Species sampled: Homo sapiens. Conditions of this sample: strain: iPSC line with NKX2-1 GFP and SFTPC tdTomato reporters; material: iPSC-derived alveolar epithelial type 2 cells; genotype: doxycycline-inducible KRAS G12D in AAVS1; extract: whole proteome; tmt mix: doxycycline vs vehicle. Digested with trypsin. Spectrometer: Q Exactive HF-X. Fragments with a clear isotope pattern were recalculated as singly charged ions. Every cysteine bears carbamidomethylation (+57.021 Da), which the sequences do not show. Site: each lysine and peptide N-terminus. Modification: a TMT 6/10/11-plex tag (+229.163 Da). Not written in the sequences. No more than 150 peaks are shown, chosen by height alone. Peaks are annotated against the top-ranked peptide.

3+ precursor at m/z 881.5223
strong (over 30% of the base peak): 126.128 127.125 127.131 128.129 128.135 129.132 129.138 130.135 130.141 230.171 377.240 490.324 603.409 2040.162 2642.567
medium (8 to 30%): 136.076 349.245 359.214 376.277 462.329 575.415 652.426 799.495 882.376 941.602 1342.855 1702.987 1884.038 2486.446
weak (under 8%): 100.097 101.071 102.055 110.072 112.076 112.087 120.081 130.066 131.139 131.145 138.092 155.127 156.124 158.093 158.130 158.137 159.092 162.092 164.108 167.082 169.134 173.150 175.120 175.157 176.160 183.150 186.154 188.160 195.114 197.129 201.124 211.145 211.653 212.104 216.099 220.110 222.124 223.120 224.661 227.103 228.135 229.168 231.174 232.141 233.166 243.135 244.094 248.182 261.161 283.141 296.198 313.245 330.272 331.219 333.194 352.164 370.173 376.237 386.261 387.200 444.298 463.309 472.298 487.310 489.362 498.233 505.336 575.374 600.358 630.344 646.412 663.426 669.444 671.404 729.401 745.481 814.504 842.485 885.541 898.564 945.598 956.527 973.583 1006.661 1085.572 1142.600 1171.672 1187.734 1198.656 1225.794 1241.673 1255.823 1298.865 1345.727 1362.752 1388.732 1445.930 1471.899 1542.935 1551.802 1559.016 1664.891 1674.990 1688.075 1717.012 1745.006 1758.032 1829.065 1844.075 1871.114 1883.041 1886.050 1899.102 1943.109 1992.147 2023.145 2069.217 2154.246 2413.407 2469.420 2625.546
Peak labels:
  230.17 cleaved tag
  129.13 reporter
  127.13 reporter
  128.13 reporter
  126.13 reporter
  490.32 b2+
  127.13 reporter
  130.14 reporter
  129.14 reporter
  130.14 reporter
  603.41 b3+
  377.24 b1+
  128.14 reporter
  2642.57 parent+
  2040.16 y14+
  376.28 y1+
  136.08 Imm-Y
  349.25 a1+
  799.50 y4+
  462.33 a2+
  1342.86 y7+
  575.42 a3+
  652.43 y3+
  212.10 internal PN
  489.36 y2+
  120.08 Imm-F
  231.17 cleaved tag isotope
  283.14 internal PNA
  898.56 y5+
  1542.94 y9+
  1745.01 b12+
  1471.90 y8+
  131.14 reporter
  1758.03 y11+
  1255.82 y6+
  1943.11 y13+
  2023.15 y14-NH3+
  101.07 Imm-Q
  1829.07 y12+
  131.15 reporter
  814.50 b5+
  102.06 Imm-E
  1844.08 b13+
  370.17 internal PNAS
  183.15 internal IP-CO
  885.54 b6+
  498.23 internal PNASQ
  216.10 internal SQ
  211.15 internal IP
  1717.01 a12+
  1171.67 b9+
Call: FLIPNASQAESKVFYLK (high)
Share of listed intensity explained: 79%; Taxon: Homo sapiens; Precursor neutral mass: 2641.545 Da; Residues whose order the peaks leave open: S7-Q8